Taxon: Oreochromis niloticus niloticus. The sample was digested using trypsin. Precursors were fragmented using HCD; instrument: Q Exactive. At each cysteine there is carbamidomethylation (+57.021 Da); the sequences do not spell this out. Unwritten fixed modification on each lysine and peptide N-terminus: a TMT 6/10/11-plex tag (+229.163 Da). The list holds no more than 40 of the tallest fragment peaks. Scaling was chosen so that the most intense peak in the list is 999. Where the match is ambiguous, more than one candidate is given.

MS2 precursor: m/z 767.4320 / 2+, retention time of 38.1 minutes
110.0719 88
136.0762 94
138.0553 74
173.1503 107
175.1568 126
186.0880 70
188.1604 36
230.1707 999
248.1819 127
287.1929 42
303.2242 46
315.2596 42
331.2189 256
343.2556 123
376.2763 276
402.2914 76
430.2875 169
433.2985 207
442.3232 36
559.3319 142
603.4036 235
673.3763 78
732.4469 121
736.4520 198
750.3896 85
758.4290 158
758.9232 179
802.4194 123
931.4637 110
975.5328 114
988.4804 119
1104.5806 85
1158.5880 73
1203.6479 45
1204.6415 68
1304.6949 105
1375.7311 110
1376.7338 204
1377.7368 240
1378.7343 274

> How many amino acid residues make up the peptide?
The peptide has 10 residues.

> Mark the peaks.
230.1707 whole tag, 303.2242 a1, 331.2189 b1, 376.2763 y1, 402.2914 a2, 430.2875 b2, 433.2985 y2, 559.3319 b3, 603.4036 y4, 673.3763 b4, 732.4469 y5, 758.4290 p-H2O++, 758.9232 p-NH3++, 802.4194 b5, 931.4637 b6, 975.5328 y7, 988.4804 b7, 1104.5806 y8, 1158.5880 b9, 1203.6479 y9

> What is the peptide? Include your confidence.
TVENEEGLGK
Reliability: almost certain